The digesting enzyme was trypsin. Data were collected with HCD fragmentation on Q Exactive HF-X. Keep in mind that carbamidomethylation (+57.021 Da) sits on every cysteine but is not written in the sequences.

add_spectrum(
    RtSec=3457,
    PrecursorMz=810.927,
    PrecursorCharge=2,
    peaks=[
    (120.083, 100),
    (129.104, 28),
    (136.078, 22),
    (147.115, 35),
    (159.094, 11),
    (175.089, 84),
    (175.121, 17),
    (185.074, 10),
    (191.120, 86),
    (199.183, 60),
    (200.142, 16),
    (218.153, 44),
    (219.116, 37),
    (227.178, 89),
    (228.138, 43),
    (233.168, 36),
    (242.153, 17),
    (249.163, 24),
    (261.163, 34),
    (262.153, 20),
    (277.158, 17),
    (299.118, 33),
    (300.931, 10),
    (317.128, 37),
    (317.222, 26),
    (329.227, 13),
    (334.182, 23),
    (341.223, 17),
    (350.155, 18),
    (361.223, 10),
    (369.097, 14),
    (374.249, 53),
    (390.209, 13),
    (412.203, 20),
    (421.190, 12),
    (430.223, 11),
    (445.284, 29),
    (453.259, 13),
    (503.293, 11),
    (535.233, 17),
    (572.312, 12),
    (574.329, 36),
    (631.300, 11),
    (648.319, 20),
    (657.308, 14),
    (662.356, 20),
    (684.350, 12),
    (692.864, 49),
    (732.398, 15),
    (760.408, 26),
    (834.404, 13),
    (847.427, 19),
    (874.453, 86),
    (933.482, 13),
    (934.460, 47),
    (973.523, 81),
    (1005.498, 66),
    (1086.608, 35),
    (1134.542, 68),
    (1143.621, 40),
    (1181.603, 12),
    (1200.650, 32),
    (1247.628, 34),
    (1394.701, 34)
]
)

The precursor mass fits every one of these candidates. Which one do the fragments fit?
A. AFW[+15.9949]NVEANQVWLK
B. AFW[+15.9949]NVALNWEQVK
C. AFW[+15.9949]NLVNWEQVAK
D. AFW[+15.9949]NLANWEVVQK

Option: C; peptide: AFW[+15.9949]NLVNWEQVAK.

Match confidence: very likely
Explained peaks: imm F = 120.08 | y7+ = 874.45 | a2+ = 191.12 | y8+ = 973.52 | y11-H2O++ = 692.86 | y2+ = 218.15 | b2+ = 219.12 | y5+ = 574.33 | y9+ = 1086.61 | y1+ = 147.12 | y10+ = 1200.65 | y4+ = 445.28 | y1-H2O+ = 129.10 | y6+ = 760.41 | y3+ = 317.22 | b5+ = 648.32 | b4+ = 535.23 | y2-H2O+ = 200.14 | b3+ = 421.19 | imm W = 159.09 | b5-NH3+ = 631.30